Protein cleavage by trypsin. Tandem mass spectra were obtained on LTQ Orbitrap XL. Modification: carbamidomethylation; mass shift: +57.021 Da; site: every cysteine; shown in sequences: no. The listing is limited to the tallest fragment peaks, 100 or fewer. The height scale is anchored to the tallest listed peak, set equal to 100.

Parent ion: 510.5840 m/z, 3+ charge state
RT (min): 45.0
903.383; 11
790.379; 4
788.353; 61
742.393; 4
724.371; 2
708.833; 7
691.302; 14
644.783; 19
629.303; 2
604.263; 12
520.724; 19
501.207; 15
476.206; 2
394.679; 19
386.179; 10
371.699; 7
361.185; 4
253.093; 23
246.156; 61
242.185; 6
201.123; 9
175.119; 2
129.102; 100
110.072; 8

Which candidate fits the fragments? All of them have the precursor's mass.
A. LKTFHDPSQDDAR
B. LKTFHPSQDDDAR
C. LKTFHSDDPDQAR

A, i.e. LKTFHDPSQDDAR.

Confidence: 99%
Ion assignments: 110.07 [immonium H]; 175.12 [y1]; 242.19 [b2]; 246.16 [y2]; 253.09 [HD internal]; 361.19 [y3]; 371.70 [b6++]; 394.68 [y7++]; 476.21 [y4]; 501.21 [TFHD internal]; 520.72 [y9++]; 604.26 [y5]; 644.78 [y11++]; 691.30 [y6]; 708.83 [y12++]; 724.37 [b6-H2O]; 742.39 [b6]; 788.35 [y7]; 903.38 [y8]